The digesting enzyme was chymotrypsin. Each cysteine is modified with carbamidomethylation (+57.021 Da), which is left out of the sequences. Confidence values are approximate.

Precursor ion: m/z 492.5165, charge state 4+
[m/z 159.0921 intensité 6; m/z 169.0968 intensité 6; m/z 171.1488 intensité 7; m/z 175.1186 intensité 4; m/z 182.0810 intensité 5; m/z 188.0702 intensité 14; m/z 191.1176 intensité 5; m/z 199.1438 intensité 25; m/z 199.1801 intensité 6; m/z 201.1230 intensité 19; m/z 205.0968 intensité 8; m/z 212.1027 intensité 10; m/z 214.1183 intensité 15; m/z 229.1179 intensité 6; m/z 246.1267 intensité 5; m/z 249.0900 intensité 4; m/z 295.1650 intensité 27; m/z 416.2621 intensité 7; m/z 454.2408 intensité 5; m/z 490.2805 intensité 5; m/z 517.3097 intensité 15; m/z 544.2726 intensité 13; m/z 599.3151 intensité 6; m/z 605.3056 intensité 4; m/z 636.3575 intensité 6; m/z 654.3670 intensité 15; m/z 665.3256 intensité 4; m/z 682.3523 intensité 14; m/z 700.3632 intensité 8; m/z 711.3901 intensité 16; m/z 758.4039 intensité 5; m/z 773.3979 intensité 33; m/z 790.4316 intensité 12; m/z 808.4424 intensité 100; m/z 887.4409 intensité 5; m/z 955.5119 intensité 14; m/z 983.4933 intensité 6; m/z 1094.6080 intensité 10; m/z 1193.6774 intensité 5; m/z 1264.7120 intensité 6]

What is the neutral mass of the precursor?
First m/z − 1.00728, then × 4: 1966.037 Da.

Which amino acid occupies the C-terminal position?
That is arginine (R).

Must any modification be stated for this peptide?
No.

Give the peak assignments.
175.1186  y1 +R
416.2621  y4 +AAV
517.3097  y5 +T
654.3670  y6 +H
711.3901  y7 +G
808.4424  y8 +P
955.5119  y9 +F
229.1179  b2 +DL
599.3151  b5 +KNQ
700.3632  b6 +T
636.3575  y6-H2O
790.4316  y8-H2O
682.3523  b6-H2O
201.1230  a2
214.1183  internal-AAA

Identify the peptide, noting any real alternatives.
- DLKNQTVAAAFPGHTAAVR: 0.99

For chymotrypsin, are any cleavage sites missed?
Missed cleavages: 1; C-terminal to L2.

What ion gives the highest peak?
m/z 808.4424 is assigned as y8, that is, the last 8 residues (PGHTAAVR), charge 1+.

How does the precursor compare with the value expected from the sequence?
The calculated m/z equals 492.5169; accordingly, the error equals -0.8 ppm.